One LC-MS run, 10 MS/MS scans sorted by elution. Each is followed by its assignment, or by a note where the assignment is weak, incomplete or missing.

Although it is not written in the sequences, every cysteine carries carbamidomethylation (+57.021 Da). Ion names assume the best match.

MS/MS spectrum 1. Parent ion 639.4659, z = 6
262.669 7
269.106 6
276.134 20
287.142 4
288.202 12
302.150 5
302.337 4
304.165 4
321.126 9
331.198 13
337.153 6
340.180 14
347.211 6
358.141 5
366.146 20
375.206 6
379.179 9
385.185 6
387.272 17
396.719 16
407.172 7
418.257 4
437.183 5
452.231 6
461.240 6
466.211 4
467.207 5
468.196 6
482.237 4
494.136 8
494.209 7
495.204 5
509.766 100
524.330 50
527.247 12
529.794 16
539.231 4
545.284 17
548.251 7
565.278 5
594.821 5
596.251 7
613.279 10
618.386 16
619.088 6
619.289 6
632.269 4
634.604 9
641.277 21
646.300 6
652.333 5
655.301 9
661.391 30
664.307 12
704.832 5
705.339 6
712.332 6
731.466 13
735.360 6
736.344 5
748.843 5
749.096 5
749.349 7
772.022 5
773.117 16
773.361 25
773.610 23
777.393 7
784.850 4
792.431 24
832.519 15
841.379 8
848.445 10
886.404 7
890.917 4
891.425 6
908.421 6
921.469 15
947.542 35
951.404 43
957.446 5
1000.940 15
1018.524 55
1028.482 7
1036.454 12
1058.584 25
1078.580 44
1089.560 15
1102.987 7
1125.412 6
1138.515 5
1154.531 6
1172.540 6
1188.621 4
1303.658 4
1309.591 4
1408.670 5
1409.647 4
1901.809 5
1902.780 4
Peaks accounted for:
- 288.202: y2 +LR
- 387.272: y3 +V
- 524.330: y4 +H
- 262.669: y4²⁺
- 661.391: y5 +H
- 331.198: y5²⁺
- 792.431: y6 +M
- 396.719: y6²⁺
- 921.469: y7 +E
- 461.240: y7²⁺
- 1018.524: y8 +P
- 509.766: y8²⁺
- 340.180: y8³⁺
- 1089.560: y9 +A
- 545.284: y9²⁺
- 1188.621: y10 +V
- 594.821: y10²⁺
- 1303.658: y11 +D
- 652.333: y11²⁺
- 841.379: y14²⁺ +CSM
- 890.917: y15²⁺ +V
- 366.146: b3 +AYM
- 437.183: b4 +A
- 494.209: b5 +G
- 641.277: b6 +F
- 1154.531: b20²⁺
- 452.231: y7-H2O²⁺
- 466.211: a5
- 613.279: a6
- 269.106: int MH
- 276.134: int AGF
- 304.165: int GFV
- 358.141: int PEM
- 375.206: int AGFV
- 407.172: int MAGF
- 494.136: int CSMD
- 495.204: int PEMH
- 527.247: int PSLND
- 664.307: int PSLNDH
- 891.425: y15²⁺ isotope
Ranking:
1. AYMAGFVPSLNDHIMYTHVCSMDVAPEMHHVLR selected as M+3 (confidence 0.85)
2. AYMAGFVPSLN[Deamidated]DHIMYTHVCSMDVAPEMHHVLR selected as M+2 (confidence 0.10)
Deamidation and a 13C precursor both add about 1 Da.

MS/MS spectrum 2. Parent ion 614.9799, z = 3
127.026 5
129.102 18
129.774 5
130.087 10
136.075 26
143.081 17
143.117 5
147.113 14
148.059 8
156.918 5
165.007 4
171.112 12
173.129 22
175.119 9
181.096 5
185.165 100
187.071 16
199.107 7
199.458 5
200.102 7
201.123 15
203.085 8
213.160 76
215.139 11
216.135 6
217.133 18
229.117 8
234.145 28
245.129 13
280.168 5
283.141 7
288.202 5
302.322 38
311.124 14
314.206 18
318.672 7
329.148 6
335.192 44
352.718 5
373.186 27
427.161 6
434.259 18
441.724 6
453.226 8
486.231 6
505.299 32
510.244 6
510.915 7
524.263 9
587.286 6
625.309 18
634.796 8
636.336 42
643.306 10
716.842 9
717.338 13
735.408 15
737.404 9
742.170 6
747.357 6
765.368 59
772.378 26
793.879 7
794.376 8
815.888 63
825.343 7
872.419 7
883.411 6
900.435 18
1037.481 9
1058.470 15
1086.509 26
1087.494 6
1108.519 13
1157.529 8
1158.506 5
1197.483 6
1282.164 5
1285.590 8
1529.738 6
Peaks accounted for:
- 147.113: y1 +K
- 234.145: y2 +S
- 335.192: y3 +T
- 434.259: y4 +V
- 505.299: y5 +A
- 636.336: y6 +M
- 318.672: y6²⁺
- 735.408: y7 +V
- 1058.470: y10 +D[Cation:Na]DA
- 1157.529: y11 +V
- 1285.590: y12 +Q
- 643.306: y12²⁺
- 716.842: y13²⁺ +F
- 1529.738: y14 +P
- 765.368: y14²⁺
- 815.888: y15²⁺ +T
- 872.419: y16²⁺ +L
- 213.160: b2 +VL
- 314.206: b3 +T
- 1037.481: b9
- 1108.519: b10 +A
- 129.102: y1-H2O
- 130.087: y1-NH3
- 216.135: y2-H2O
- 634.796: y12-NH3²⁺
- 185.165: a2
- 143.117: int AV-CO
- 171.112: int AV
- 173.129: int VT-CO
- 181.096: int TP-H2O
- 187.071: int DA
- 199.107: int TP
- 201.123: int VT
- 203.085: int MA
- 215.139: int LT
- 217.133: int PF-CO
- 245.129: int PF
- 373.186: int PFQ
- 717.338: y13²⁺ isotope
Ranking:
1. VLTPFQVDDAVMAVTSK with a sodium ion in place of a proton (+21.982 Da); the site is not settled (confidence 0.90)

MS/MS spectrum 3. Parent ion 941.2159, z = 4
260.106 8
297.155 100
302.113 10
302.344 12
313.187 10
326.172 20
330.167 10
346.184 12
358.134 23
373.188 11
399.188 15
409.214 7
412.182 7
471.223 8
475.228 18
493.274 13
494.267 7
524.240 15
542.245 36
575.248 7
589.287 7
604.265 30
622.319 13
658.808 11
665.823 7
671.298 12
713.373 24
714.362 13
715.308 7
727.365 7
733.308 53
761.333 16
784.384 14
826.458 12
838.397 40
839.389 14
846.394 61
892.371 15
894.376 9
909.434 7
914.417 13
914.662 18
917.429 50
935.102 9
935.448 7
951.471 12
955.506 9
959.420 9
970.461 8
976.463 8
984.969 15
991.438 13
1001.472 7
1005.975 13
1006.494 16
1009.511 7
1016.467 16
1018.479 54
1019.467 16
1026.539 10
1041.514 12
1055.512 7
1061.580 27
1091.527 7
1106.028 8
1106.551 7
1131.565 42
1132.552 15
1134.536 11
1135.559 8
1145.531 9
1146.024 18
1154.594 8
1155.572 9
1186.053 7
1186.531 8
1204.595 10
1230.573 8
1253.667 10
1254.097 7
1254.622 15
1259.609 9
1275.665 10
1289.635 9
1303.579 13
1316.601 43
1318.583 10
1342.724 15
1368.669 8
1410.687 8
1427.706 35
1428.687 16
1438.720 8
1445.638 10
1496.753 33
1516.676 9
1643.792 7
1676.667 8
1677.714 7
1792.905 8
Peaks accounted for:
- 346.184: y3 +NGR
- 475.228: y4 +E
- 604.265: y5 +E
- 733.308: y6 +E
- 846.394: y7 +L
- 917.429: y8 +A
- 1018.479: y9 +T
- 1131.565: y10 +L
- 1259.609: y11 +Q
- 665.823: y12²⁺ +A
- 1427.706: y13 +P
- 714.362: y13²⁺
- 1643.792: y15 +TD
- 984.969: y18²⁺ +PVE
- 358.134: b3 +DNQ
- 471.223: b4 +I
- 671.298: b6 +AE
- 784.384: b7 +L
- 1041.514: b9 +KE
- 1154.594: b10 +L
- 1253.667: b11 +V
- 713.373: b13²⁺ +DG
- 1496.753: b14 +A
- 1792.905: b17 +PAQ
- 715.308: y6-H2O
- 1001.472: y9-NH3
- 1410.687: y13-NH3
- 976.463: y18-NH3²⁺
- 524.240: b5-H2O
- 297.155: int PAQ
- 313.187: int QIA
- 326.172: int PVE
- 330.167: int VET
- 412.182: int DPAQ
- 493.274: int PAQPV
- 542.245: int PVETD
- 622.319: int PAQPVE
Ranking:
1. DNQIAELKELVDGAPAQPVETDPAQLTALEEENGR selected as M+1 (confidence 0.95)

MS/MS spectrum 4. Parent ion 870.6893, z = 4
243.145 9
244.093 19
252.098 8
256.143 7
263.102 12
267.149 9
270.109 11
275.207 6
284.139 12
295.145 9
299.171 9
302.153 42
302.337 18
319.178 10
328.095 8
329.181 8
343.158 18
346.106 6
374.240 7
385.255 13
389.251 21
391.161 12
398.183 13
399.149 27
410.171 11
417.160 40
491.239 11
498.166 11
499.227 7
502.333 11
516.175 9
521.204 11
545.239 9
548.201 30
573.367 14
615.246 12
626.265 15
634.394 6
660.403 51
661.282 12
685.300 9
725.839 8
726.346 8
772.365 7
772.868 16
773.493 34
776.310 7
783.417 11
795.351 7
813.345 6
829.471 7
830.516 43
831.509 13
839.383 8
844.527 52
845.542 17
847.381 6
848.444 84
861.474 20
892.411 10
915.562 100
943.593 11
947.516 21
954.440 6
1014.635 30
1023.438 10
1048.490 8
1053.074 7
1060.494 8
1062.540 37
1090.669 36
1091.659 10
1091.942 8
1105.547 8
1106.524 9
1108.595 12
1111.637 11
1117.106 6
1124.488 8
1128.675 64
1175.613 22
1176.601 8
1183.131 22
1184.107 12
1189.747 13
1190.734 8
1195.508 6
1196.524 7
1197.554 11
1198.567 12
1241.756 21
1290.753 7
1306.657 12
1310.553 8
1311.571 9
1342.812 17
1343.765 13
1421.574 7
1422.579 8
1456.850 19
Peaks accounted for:
- 275.207: y2 +KK
- 389.251: y3 +N
- 502.333: y4 +I
- 573.367: y5 +A
- 660.403: y6 +S
- 773.493: y7 +I
- 844.527: y8 +A
- 915.562: y9 +A
- 1014.635: y10 +V
- 1128.675: y11 +N
- 1241.756: y12 +L
- 1342.812: y13 +T
- 1456.850: y14 +N
- 1183.131: y21²⁺
- 302.153: b3 +MAV
- 545.239: b5 +QD
- 839.383: b7 +FF
- 1111.637: y11-NH3
- 284.139: b3-H2O
- 299.171: int AVQ
- 329.181: int NTL
- 391.161: int QDF
- 398.183: int PHY
- 410.171: int DFF
- 499.227: int PWNT
- 626.265: int PHYNN
Ranking:
1. MAVQDFFFQPHYNNPWNTLNVAAISAINKK selected as M+1 (confidence 0.95)

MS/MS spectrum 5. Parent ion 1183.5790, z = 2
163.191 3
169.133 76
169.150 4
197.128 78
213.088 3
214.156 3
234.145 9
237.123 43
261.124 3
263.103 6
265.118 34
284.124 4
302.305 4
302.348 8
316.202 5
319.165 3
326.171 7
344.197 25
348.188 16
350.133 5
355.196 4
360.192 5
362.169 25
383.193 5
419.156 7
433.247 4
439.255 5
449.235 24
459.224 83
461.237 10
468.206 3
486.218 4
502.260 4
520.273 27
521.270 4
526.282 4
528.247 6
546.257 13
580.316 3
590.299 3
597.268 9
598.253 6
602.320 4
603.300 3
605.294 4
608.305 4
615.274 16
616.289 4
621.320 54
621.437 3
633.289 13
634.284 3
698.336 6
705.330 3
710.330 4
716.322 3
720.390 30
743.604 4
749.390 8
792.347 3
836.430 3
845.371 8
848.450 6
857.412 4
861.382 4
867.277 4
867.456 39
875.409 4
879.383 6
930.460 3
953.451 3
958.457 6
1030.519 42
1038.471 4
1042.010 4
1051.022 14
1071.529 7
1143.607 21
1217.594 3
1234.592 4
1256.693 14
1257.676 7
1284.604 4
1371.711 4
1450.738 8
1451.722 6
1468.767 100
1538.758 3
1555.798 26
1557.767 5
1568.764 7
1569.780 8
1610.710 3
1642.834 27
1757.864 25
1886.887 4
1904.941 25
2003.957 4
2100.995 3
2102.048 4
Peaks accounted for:
- 234.145: y2 +SK
- 348.188: y3 +N
- 449.235: y4 +T
- 520.273: y5 +A
- 621.320: y6 +T
- 720.390: y7 +V
- 867.456: y8 +F
- 1030.519: y9 +Y
- 1143.607: y10 +L
- 1256.693: y11 +L
- 1371.711: y12 +D
- 1468.767: y13 +P
- 1555.798: y14 +S
- 1642.834: y15 +S
- 1757.864: y16 +D
- 1904.941: y17 +F
- 1051.022: y19²⁺ +PV
- 265.118: b2 +TY
- 362.169: b3 +P
- 461.237: b4 +V
- 608.305: b5 +F
- 502.260: y5-H2O
- 603.300: y6-H2O
- 1450.738: y13-H2O
- 1451.722: y13-NH3
- 1538.758: y14-NH3
- 1042.010: y19-H2O²⁺
- 590.299: b5-H2O
- 705.330: b6-H2O
- 792.347: b7-H2O
- 879.383: b8-H2O
- 237.123: a2
- 433.247: a4
- 580.316: a5
- 169.133: int PV-CO
- 197.128: int PV
- 213.088: int PD
- 261.124: int YP
- 263.103: int FD
- 326.171: int PDL
- 344.197: int PVF
- 350.133: int FDS
- 360.192: int YPV
- 439.255: int PDLL
- 459.224: int PVFD
- 546.257: int PVFDS
- 602.320: int PDLLY
- 633.289: int PVFDSS
- 749.390: int PDLLYF
Ranking:
1. TYPVFDSSPDLLYFVTATNSK selected as M+1 (confidence 0.99)

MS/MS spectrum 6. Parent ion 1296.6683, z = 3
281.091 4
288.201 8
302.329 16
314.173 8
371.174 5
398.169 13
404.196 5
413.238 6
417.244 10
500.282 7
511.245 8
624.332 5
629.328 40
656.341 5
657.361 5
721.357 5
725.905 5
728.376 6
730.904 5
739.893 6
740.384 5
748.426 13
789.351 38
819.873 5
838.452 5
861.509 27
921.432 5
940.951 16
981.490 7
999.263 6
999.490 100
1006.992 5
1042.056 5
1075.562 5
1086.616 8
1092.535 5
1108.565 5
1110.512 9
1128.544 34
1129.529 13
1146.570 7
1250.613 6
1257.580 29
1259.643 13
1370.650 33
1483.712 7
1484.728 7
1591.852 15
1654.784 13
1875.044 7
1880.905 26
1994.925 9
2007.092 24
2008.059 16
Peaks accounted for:
- 288.201: y2 +LR
- 417.244: y3 +E
- 629.328: y5 +PD
- 789.351: y6 +C
- 999.490: y8 +PI
- 1128.544: y9 +E
- 1257.580: y10 +E
- 1370.650: y11 +L
- 1483.712: y12 +L
- 1654.784: y14 +GN
- 1880.905: y16 +PE
- 940.951: y16²⁺
- 1994.925: y17 +N
- 314.173: b3 +AEI
- 413.238: b4 +V
- 748.426: b7 +VVH
- 861.509: b8 +L
- 1086.616: b10 +PQ
- 739.893: b14²⁺
- 1591.852: b15 +L
- 2007.092: b19
- 981.490: y8-H2O
- 1110.512: y9-H2O
- 657.361: b13-H2O²⁺
- 730.904: b14-H2O²⁺
- 838.452: b16-NH3²⁺
- 1875.044: b18-H2O
- 1108.565: b21-NH3²⁺
- 371.174: int PIC
- 511.245: int PEGNL
- 624.332: int PEGNLL
- 1484.728: y12 isotope
Ranking:
1. AEIVVVHLPQGTSFLTSLNPEGNLLEEPICPDELR selected as M+1 (confidence 0.80)
2. AEIVVVHLPQGTSFLTSLN[Deamidated]PEGNLLEEPICPDELR (confidence 0.15)
Deamidation and a 13C precursor both add about 1 Da.

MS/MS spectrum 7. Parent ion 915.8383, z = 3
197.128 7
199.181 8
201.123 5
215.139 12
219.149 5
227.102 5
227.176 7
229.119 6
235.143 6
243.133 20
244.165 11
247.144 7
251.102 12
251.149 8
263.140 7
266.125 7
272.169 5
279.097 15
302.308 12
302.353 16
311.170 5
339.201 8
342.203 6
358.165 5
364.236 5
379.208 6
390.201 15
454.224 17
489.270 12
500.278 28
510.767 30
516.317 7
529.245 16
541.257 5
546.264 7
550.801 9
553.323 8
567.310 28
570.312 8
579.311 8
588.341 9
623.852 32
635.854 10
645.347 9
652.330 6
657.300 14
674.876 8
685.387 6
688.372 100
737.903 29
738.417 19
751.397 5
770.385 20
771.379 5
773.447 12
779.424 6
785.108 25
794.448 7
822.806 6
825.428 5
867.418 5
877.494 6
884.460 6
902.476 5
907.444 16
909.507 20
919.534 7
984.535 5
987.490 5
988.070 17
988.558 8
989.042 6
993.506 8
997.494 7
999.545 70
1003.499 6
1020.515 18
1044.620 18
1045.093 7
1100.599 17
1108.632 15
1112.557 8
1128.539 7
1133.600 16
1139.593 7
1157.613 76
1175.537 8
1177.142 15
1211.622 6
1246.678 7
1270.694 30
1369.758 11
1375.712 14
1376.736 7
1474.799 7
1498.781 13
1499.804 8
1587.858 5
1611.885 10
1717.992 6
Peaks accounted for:
- 516.317: y4
- 645.347: y5 +E
- 773.447: y6 +K
- 999.545: y8 +PE
- 500.278: y8²⁺
- 1100.599: y9 +T
- 550.801: y9²⁺
- 1157.613: y10 +G
- 579.311: y10²⁺
- 1270.694: y11 +L
- 635.854: y11²⁺
- 1369.758: y12 +V
- 685.387: y12²⁺
- 1498.781: y13 +E
- 1611.885: y14 +L
- 919.534: y16²⁺ +LI
- 988.070: y17²⁺ +H
- 1044.620: y18²⁺ +L
- 1108.632: y19²⁺ +Q
- 1177.142: y20²⁺ +H
- 785.108: y20³⁺
- 822.806: y21³⁺ +I
- 279.097: b2 +DY
- 529.245: b4 +IH
- 657.300: b5 +Q
- 770.385: b6 +L
- 907.444: b7 +H
- 454.224: b7²⁺
- 1020.515: b8 +L
- 510.767: b8²⁺
- 1133.600: b9 +I
- 567.310: b9²⁺
- 1246.678: b10 +L
- 623.852: b10²⁺
- 1375.712: b11 +E
- 688.372: b11²⁺
- 1474.799: b12 +V
- 737.903: b12²⁺
- 794.448: b13²⁺ +L
- 1139.593: y10-H2O
- 570.312: y10-H2O²⁺
- 1003.499: b8-NH3
- 251.102: a2
- 909.507: precursor-H2O³⁺
- 199.181: int LI-CO
- 201.123: int EV-CO
- 215.139: int LE-CO
- 227.102: int PE
- 227.176: int LI
- 229.119: int EV
- 243.133: int LE
- 251.149: int IH
- 266.125: int HQ
- 342.203: int LEV
- 364.236: int LHL
- 379.208: int IHQ
Ranking:
1. DYIHQLHLILEVLGTPEKELLDR selected as M+1 (confidence 0.99)

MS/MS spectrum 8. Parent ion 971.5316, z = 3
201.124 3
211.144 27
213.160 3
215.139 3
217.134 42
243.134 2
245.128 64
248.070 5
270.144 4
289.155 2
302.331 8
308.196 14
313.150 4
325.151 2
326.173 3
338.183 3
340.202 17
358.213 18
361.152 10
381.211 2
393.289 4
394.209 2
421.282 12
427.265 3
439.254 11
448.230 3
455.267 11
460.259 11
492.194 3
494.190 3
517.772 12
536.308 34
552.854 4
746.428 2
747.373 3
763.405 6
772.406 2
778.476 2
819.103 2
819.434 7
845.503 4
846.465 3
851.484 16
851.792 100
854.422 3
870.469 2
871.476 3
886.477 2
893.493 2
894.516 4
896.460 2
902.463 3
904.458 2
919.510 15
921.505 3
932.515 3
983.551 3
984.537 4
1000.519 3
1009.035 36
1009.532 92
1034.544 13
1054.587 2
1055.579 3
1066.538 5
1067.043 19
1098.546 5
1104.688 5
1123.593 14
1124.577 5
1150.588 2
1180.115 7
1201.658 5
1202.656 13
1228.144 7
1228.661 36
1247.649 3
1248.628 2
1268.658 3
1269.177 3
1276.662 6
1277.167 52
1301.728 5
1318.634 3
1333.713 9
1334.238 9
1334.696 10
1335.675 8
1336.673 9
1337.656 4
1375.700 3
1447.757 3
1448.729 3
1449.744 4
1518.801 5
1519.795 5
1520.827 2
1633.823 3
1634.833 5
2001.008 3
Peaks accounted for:
- 338.183: y2 +YR
- 763.405: y6
- 919.510: y7 +R
- 460.259: y7²⁺
- 1034.544: y8 +D
- 517.772: y8²⁺
- 1248.628: y10 +VD
- 904.458: y15²⁺
- 1009.532: y17²⁺ +PL
- 1067.043: y18²⁺ +D
- 1123.593: y19²⁺ +I
- 1228.661: y21²⁺ +PL
- 1277.167: y22²⁺ +P
- 1333.713: y23²⁺ +L
- 245.128: b2 +FP
- 358.213: b3 +L
- 455.267: b4 +P
- 778.476: b7 +PLI
- 1180.115: b21²⁺
- 2001.008: y17-NH3
- 1000.519: y17-H2O²⁺
- 1268.658: y22-NH3²⁺
- 340.202: b3-H2O
- 1228.144: b22-NH3²⁺
- 217.134: a2
- 201.124: int SL
- 211.144: int PL
- 213.160: int LV
- 215.139: int LT
- 308.196: int PLP
- 326.173: int IDP
- 421.282: int LPPL
- 439.254: int PLID
- 536.308: int PPLID
Ranking:
1. FPLPPLIDPLVSLMQ[Deamidated]VDDRPNLTYR selected as M+2 (confidence 0.90)

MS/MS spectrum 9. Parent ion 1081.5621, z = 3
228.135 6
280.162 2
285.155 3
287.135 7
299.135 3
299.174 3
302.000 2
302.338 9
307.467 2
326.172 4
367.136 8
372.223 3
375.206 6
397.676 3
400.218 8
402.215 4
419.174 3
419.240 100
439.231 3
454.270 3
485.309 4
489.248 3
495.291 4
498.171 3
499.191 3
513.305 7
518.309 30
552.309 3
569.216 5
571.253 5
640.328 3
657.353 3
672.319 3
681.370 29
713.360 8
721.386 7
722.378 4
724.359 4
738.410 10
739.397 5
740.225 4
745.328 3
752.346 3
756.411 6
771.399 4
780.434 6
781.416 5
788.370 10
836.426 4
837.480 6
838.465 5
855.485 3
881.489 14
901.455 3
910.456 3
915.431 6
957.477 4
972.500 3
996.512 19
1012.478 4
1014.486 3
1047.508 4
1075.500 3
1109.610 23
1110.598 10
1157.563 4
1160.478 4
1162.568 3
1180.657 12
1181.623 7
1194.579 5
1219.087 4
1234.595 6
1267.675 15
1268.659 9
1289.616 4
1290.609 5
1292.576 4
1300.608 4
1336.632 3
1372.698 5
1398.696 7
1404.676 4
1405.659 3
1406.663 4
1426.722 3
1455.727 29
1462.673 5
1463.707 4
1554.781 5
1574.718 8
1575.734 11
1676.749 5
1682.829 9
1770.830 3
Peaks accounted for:
- 419.240: y3 +PFR
- 518.309: y4 +V
- 681.370: y5 +Y
- 780.434: y6 +V
- 881.489: y7 +T
- 996.512: y8 +D
- 1109.610: y9 +I
- 1180.657: y10 +A
- 1267.675: y11 +S
- 287.135: b3 +TAN
- 400.218: b4 +L
- 513.305: b5 +L
- 657.353: b7 +GS
- 756.411: b8 +V
- 855.485: b9 +V
- 1372.698: b14
- 402.215: y3-NH3
- 1234.595: y24-NH3²⁺
- 495.291: b5-H2O
- 552.309: b6-H2O
- 640.328: b7-NH3
- 738.410: b8-H2O
- 739.397: b8-NH3
- 837.480: b9-H2O
- 838.465: b9-NH3
- 1426.722: b15-NH3
- 372.223: a4
- 485.309: a5
- 228.135: int NL
- 285.155: int VAN
Ranking:
1. TANLLGSVVANACTAVGAVGM[Oxidation]SAIDTVYVPFR selected as M+2 (confidence 0.85)
2. TANLLGSVVAN[Deamidated]ACTAVGAVGM[Oxidation]SAIDTVYVPFR selected as M+1 (confidence 0.05)
Deamidation and a 13C precursor both add about 1 Da.

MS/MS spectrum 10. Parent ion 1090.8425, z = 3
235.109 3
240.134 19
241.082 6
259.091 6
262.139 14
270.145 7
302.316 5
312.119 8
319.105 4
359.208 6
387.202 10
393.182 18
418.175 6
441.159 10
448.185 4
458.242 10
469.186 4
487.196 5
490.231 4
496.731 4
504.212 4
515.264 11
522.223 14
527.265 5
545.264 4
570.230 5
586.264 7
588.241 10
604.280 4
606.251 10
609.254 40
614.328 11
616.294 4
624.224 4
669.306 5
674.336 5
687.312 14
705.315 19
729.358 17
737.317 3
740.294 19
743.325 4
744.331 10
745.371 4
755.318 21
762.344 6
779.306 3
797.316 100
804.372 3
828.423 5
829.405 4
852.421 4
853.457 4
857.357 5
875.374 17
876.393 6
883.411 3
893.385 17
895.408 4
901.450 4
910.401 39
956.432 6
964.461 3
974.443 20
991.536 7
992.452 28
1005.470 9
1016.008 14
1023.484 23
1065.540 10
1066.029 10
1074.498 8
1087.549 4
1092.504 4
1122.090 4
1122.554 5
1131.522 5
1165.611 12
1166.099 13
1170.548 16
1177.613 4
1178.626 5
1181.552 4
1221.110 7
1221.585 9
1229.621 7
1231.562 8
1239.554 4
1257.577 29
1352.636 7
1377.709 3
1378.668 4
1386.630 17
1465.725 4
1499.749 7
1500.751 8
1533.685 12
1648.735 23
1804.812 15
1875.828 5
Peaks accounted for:
- 262.139: y2 +DK
- 393.182: y3 +M
- 522.223: y4 +E
- 609.254: y5 +S
- 740.294: y6 +M
- 797.316: y7 +G
- 910.401: y8 +I
- 1023.484: y9 +L
- 1170.548: y10 +F
- 1257.577: y11 +S
- 1386.630: y12 +E
- 1533.685: y13 +F
- 1648.735: y14 +D
- 1804.812: y16 +GV
- 1875.828: y17 +A
- 448.185: b4
- 606.251: b6 +SA
- 705.315: b7 +V
- 762.344: b8 +G
- 893.385: b9 +M
- 992.452: b10 +V
- 504.212: y4-H2O
- 779.306: y7-H2O
- 1005.470: y9-H2O
- 1074.498: y20-NH3²⁺
- 270.145: b3-H2O
- 588.241: b6-H2O
- 687.312: b7-H2O
- 744.331: b8-H2O
- 875.374: b9-H2O
- 974.443: b10-H2O
- 964.461: a10
- 235.109: int SF
- 319.105: int CSA
- 387.202: int VGMV
- 418.175: int VCSA
Ranking:
1. TSVCSAVGMVP[Oxidation]AAFAGVDFESFLIGMSEMDK selected as M+1 (confidence 0.90)

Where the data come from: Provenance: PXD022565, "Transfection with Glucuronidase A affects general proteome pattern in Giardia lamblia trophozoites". The sample was prepared from Giardia duodenalis assemblage B. Sample conditions: strain: WBC6; material: trophozoites; genotype: wild type (untransfected); medium: modified TYI-S-33. Cleaved with trypsin. Instrument: Q Exactive HF; fragmentation: HCD.